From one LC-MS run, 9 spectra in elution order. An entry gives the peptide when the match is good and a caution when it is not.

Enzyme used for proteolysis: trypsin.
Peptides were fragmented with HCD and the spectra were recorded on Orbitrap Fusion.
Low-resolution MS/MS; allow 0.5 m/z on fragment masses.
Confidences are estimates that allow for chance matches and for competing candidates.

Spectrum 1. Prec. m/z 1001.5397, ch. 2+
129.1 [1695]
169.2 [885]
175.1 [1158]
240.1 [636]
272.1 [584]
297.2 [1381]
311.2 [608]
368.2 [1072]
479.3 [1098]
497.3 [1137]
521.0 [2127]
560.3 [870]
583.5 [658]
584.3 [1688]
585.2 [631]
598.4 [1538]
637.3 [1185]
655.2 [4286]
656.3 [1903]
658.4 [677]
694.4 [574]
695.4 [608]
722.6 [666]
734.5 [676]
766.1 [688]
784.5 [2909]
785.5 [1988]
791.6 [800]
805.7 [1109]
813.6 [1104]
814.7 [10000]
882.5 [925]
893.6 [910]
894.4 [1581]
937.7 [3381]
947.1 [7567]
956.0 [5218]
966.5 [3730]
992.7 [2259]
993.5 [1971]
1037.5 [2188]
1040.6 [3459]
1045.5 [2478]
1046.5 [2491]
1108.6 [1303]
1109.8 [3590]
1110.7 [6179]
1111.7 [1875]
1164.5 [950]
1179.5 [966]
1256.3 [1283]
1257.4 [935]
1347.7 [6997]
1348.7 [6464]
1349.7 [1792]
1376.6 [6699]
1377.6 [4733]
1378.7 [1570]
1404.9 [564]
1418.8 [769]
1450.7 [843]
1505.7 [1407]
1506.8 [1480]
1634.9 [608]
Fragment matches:
1347.7  y15
1348.7  y15+i
655.2  b7
966.5  y10
992.7  parent-H2O^2
1037.5  y11
656.3  b7+i
584.3  b6
894.4  b10
598.4  y6
1506.8  y17+i
1505.7  y17
1108.6  y12
637.3  b7-H2O
175.1  y1
497.3  b5
479.3  b5-H2O
368.2  b4
1179.5  y13
169.2  b2
1418.8  y16
734.5  b8-H2O
240.1  b3
585.2  b6+i
1634.9  y18
1404.9  b16
Shortlist: {"APAKESAPAAAAPAAQ[Deamidated]PALAAR": "95%"}
Monoisotopic mass: 2001.0643 Da
Bonds covered: 12 of 21
Order not shown by the fragments: A1-P2, P8-A9, P13-Q16, P17-A21

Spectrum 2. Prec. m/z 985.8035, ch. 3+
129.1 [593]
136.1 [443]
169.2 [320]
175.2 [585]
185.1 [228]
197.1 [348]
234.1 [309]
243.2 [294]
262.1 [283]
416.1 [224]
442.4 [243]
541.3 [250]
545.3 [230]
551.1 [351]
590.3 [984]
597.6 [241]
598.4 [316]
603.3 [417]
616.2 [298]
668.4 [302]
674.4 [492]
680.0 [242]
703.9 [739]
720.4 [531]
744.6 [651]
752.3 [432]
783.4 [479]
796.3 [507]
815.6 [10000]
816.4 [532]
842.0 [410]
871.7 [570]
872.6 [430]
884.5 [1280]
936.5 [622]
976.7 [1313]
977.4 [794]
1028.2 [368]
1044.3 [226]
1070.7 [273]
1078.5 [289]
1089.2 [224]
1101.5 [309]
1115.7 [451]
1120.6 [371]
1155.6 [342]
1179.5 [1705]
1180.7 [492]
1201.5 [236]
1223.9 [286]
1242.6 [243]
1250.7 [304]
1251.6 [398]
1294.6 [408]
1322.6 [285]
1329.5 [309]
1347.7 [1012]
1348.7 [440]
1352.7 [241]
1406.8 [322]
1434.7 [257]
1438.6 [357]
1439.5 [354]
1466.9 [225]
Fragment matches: none
Shortlist: none found

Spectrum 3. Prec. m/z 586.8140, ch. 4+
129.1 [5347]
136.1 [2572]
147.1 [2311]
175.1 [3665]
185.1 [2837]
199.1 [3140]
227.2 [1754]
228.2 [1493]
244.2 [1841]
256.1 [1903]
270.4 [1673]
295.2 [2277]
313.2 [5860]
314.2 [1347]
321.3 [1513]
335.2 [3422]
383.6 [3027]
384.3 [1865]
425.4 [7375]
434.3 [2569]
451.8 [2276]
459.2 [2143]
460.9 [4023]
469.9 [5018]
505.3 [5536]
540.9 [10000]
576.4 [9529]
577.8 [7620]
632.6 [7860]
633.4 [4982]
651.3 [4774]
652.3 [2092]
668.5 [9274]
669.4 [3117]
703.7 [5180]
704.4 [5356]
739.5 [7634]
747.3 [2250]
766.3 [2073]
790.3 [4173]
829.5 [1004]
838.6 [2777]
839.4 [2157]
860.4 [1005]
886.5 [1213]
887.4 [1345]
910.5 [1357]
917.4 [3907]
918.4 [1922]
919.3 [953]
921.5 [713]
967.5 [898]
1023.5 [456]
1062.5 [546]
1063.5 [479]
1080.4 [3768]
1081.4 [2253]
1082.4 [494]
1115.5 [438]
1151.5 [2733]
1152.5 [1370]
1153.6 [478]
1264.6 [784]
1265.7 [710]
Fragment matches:
540.9  b10^2 or y10^2
576.4  y11^2
668.5  y13^2
739.5  y15^2
313.2  b2
505.3  b9^2
704.4  y14^2
469.9  b8^2 or y14^3
651.3  b5-H2O
917.4  y9
1080.4  y10
175.1  y1
335.2  b5^2
383.6  b6^2
838.6  y17^2
1151.5  y11
136.1  imm(Y)
434.3  b7^2
295.2  b2-H2O
1081.4  y10+i
747.3  y7
459.2  y9^2
652.3  b5-H2O+i
766.3  b6
918.4  y9+i
1152.5  y11+i
910.5  a8
860.4  y8
829.5  y17-H2O^2
Shortlist: {"[Carbamyl]-RIINEPTAAALAYGLDKGTGNR": "85%", "none of these": "15%"}
Monoisotopic mass: 2343.2295 Da
Bonds covered: 12 of 21
Order not shown by the fragments: R1-I2, I3-E5, A10-L11, D16-N21

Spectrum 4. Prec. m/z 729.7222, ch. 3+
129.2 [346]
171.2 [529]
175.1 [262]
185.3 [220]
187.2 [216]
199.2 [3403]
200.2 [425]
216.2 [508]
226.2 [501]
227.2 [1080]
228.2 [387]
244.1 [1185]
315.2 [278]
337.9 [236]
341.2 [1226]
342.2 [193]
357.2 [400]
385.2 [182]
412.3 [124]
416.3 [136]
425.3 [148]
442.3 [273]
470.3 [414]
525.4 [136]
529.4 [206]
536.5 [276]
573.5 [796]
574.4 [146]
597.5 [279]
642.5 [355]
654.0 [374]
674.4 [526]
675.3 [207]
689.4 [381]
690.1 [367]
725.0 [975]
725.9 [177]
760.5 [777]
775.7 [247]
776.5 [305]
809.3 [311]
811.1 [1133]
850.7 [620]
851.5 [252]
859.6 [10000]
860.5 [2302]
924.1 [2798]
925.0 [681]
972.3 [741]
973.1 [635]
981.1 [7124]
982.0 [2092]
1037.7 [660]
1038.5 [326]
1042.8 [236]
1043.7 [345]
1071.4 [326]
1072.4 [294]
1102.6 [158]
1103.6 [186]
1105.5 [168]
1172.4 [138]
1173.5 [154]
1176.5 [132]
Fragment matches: none
Shortlist: unidentified

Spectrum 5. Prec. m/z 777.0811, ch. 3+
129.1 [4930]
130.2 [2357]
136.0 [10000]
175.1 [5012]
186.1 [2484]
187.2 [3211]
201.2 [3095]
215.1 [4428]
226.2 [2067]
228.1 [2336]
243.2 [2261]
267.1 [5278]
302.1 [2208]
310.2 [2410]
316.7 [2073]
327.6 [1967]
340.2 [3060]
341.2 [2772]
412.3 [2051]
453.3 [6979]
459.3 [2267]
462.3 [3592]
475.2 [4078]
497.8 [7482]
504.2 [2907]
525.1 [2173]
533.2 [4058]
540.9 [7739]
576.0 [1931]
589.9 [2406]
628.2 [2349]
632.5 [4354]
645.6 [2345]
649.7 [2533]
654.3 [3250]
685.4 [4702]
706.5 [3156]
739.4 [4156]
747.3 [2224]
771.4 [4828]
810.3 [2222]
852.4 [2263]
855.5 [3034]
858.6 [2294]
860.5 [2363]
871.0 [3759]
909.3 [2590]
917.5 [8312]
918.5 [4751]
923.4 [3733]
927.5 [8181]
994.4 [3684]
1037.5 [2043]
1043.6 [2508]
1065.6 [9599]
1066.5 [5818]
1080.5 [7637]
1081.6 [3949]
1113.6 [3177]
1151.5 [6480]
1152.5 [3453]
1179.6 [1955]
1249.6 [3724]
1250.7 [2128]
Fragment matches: none
Shortlist: none found

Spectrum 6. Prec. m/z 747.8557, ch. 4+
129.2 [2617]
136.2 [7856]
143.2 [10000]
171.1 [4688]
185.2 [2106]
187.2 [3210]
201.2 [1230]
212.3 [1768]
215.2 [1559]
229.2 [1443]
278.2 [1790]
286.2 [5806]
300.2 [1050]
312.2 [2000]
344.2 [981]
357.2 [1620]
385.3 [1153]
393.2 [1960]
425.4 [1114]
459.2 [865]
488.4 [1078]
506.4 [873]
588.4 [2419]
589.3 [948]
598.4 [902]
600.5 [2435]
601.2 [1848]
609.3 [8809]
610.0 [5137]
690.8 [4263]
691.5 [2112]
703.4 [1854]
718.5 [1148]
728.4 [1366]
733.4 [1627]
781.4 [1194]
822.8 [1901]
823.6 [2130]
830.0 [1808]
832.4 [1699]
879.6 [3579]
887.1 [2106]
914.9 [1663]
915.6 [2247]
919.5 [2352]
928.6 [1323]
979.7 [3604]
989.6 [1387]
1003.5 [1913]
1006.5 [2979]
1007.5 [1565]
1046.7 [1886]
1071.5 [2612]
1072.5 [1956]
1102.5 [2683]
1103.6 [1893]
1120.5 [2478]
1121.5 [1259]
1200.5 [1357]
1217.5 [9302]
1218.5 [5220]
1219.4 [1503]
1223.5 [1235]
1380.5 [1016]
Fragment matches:
143.2  a2
1217.5  y10
609.3  y10^2
136.2  imm(Y)
286.2  b3
1218.5  y10+i
171.1  b2
690.8  y11^2
1006.5  y8
1102.5  b10 or y9-H2O
1120.5  y9
588.4  y4
919.5  y7
887.1  y14^2
312.2  y2
1003.5  b9
703.4  y5
830.0  y13^2
832.4  y6
357.2  a4
1007.5  y8+i
728.4  b7
1200.5  b21^2 or y10-NH3
1121.5  y9+i
385.3  b4
425.4  y3
1380.5  y11
589.3  y4+i
Shortlist: {"GLDVEDVKFVINYDYPNSSEDYIHR at M+1": "55%", "GLDVEDVKFVIN[Deamidated]YDYPNSSEDYIHR": "30%", "none of these": "15%"}
Source protein: Probable ATP-dependent RNA helicase DDX5 (Ddx5, Q61656)

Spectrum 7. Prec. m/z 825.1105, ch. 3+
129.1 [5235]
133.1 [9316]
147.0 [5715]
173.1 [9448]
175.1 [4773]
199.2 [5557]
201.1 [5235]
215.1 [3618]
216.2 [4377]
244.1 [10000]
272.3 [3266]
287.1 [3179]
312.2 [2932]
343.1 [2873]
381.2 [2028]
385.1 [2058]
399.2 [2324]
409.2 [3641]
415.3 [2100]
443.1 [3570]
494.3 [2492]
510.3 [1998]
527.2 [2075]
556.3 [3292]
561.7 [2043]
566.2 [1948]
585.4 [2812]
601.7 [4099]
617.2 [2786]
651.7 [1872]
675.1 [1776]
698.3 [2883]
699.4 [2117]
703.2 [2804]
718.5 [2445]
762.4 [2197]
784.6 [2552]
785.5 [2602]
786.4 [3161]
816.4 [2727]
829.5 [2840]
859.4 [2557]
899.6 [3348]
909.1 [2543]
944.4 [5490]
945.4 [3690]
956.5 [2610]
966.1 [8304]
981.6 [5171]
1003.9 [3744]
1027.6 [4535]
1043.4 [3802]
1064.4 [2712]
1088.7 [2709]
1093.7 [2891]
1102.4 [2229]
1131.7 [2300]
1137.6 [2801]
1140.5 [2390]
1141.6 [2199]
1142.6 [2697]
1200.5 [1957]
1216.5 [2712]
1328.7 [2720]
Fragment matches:
244.1  y2
173.1  a2
147.0  y1
944.4  y9
129.1  y1-H2O
201.1  b2
981.6  y18^2
1043.4  y10
945.4  y9+i
786.4  y15^2
698.3  y7
343.1  y3
829.5  y8
585.4  y6
1137.6  y21^2
1088.7  y20^2
1142.6  y11
859.4  y16^2
494.3  b5-H2O
399.2  b4
415.3  y8^2
381.2  b4-H2O
Shortlist: {"SIPTIMIFKN[Deamidated]GQVVDMLNGAVPK": "60%", "SIPTIMIFKNGQ[Deamidated]VVDMLNGAVPK": "40%"}

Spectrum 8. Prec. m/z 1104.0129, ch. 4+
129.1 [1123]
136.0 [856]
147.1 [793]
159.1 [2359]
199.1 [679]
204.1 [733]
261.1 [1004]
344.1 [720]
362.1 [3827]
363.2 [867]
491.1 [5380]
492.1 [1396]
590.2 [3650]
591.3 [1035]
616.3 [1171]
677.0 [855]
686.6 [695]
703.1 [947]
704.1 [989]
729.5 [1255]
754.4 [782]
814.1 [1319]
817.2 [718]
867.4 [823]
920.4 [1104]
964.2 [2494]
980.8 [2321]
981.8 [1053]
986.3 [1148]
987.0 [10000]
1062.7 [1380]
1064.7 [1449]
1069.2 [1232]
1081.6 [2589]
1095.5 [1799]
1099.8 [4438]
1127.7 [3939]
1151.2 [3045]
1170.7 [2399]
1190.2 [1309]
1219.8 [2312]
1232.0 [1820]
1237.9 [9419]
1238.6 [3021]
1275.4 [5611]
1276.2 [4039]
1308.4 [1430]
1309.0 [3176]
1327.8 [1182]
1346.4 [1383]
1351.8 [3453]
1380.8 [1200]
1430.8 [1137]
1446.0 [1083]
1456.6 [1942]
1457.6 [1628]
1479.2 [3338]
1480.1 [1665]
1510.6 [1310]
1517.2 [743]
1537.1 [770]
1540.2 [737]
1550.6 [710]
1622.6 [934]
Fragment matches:
1237.9  y34^3
1275.4  y35^3
491.1  b3
1099.8  parent-H2O^4
362.1  b2 or y4
590.2  b4
1351.8  y24^2
1479.2  y27^2
1151.2  y21^2
1081.6  y30^3
964.2  y17^2
159.1  imm(W)
1219.8  y22^2
1456.6  b12
1308.4  y36^3
492.1  b3+i
1062.7  y29^3
729.5  y13^2
1327.8  b34^3
986.3  b26^3 or y27^3
1430.8  y26^2
129.1  y1-H2O
920.4  y25^3
591.3  b4+i
261.1  y3
136.0  imm(Y)
147.1  y1
1537.1  y28^2
204.1  y2
Shortlist: {"[Formyl]-FWEVISDEHGIDPTGTYHGDSDLQLDRISVYYNEATGGK": "85%", "none of these": "15%"}
Monoisotopic mass: 4412.0146 Da
Bonds covered: 18 of 38
Source protein: Tubulin beta-5 chain (Tubb5, P99024)
Order not shown by the fragments: F1-E3, S6-H9, T16-Y17, G19-D22, L23-D26, R27-E34, A35-T36

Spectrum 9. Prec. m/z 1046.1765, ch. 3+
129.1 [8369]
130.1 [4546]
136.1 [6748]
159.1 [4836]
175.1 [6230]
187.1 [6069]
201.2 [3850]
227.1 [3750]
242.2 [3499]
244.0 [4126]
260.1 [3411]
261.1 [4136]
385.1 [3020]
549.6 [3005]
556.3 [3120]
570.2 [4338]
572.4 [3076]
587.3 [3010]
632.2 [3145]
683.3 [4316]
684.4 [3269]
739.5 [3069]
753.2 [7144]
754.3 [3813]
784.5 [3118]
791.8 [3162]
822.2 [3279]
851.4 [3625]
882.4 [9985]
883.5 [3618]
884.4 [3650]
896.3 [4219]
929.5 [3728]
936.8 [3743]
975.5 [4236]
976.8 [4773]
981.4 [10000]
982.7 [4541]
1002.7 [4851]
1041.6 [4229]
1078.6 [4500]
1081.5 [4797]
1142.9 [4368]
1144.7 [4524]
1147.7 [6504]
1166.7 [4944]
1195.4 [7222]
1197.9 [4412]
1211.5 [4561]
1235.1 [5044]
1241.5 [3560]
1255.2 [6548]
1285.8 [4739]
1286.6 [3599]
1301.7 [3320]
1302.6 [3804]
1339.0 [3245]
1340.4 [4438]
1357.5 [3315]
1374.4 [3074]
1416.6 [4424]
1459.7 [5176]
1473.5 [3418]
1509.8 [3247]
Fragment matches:
981.4  y8
882.4  y7
129.1  a2
1195.4  y10
753.2  y6
175.1  y1
976.8  y17^2
570.2  b6
683.3  b7
754.3  y6+i
784.5  b8
Shortlist: {"VGKEGVITVEDGTGLQDELDVVEGMQFDR at M+1": "85%", "none of these": "15%"}
Monoisotopic mass: 3134.5078 Da
Bonds covered: 9 of 28
Order not shown by the fragments: V1-V6, V9-G12, T13-L19, D20-V21, G24-D28